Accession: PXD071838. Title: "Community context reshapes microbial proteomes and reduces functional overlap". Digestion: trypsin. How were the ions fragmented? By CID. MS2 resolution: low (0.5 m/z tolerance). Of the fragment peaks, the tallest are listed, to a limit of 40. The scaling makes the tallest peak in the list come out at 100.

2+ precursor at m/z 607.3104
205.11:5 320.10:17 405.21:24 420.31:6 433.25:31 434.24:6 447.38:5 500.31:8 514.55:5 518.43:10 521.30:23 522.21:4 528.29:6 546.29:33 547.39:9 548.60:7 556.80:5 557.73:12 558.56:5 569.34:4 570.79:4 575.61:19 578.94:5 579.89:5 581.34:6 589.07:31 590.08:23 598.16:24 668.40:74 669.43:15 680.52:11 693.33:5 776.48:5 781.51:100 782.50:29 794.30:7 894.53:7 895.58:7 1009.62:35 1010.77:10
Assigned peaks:
| m/z | ion |
|---|---|
| 420.31 | y4 |
| 521.30 | y5 |
| 668.40 | y6 |
| 781.51 | y7 |
| 894.53 | y8 |
| 1009.62 | y9 |
| 578.94 | y10++ |
| 205.11 | b2 |
| 320.10 | b3 |
| 433.25 | b4 |
| 546.29 | b5 |
| 693.33 | b6 |
| 794.30 | b7 |
| 895.58 | b8 |
| 528.29 | b5-H2O |
| 776.48 | b7-H2O |
| 405.21 | a4 |
| 598.16 | prec-H2O++ |
| 434.24 | b4 iso1 |
| 522.21 | y5 iso1 |
| 547.39 | b5 iso1 |
| 669.43 | y6 iso1 |
| 782.50 | y7 iso1 |
| 1010.77 | y9 iso1 |
Top candidate: GM(ox)DIIFTTTAK
Confidence: high, 99%
Mods: oxidation on M2
Chemical formula: C53H88N12O18S
Monoisotopic mass: 1212.6060 Da
Error: +0.2 ppm
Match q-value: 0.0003
Protein's organism: Butyrivibrio fibrisolvens
Observed mass: 1212.606 Da